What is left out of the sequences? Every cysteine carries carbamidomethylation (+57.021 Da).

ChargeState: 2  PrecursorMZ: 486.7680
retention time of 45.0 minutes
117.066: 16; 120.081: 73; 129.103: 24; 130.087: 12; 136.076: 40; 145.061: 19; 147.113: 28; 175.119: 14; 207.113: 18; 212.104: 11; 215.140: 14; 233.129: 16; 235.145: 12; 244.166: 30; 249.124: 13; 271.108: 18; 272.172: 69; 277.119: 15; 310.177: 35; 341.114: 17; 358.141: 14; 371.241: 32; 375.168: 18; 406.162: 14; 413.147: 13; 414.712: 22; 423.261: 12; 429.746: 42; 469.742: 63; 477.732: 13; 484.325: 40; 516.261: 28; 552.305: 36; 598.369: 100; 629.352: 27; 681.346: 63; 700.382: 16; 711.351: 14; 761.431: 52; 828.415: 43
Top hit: NPYNLVPR
ID confidence: 99%
Could also be: n/a
Error: +2.7 ppm; Precursor neutral mass: 971.521 Da; Stretches of unproven order: none
Assigned peaks:
117.066: 16 = ?; 120.081: 73 = ?; 129.103: 24 = ?; 130.087: 12 = ?; 136.076: 40 = immonium Y; 145.061: 19 = ?; 147.113: 28 = ?; 175.119: 14 = y1; 207.113: 18 = ?; 212.104: 11 = b2; 215.140: 14 = ?; 233.129: 16 = ?; 235.145: 12 = ?; 244.166: 30 = ?; 249.124: 13 = ?; 271.108: 18 = ?; 272.172: 69 = y2; 277.119: 15 = ?; 310.177: 35 = ?; 341.114: 17 = ?; 358.141: 14 = b3-NH3; 371.241: 32 = y3; 375.168: 18 = b3; 406.162: 14 = ?; 413.147: 13 = ?; 414.712: 22 = ?; 423.261: 12 = ?; 429.746: 42 = y7++; 469.742: 63 = ?; 477.732: 13 = ?; 484.325: 40 = y4; 516.261: 28 = ?; 552.305: 36 = ?; 598.369: 100 = y5; 629.352: 27 = ?; 681.346: 63 = ?; 700.382: 16 = ?; 711.351: 14 = ?; 761.431: 52 = y6; 828.415: 43 = ?
Probably co-isolated: GSFEEIYK/2 at m/z 486.74, with b2 (145.061), y1 (147.113), y2 (310.177), y3 (423.261), y4 (552.305), y5 (681.346), y6 (828.415)

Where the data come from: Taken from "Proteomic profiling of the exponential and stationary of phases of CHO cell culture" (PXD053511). Organism of origin: Cricetulus griseus. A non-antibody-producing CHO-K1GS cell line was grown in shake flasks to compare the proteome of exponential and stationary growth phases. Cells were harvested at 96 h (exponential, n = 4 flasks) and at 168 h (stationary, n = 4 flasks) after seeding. Recorded for this sample: strain: CHO-K1GS (non-antibody producing); material: cell pellet; medium: CD FortiCHO with 4 mM L-glutamine; treatment: cycloheximide before harvest; dose: 100 µg/ml for 5 min; time: 96 h (exponential phase). The protease used was trypsin. Data were collected with HCD fragmentation on Orbitrap Eclipse.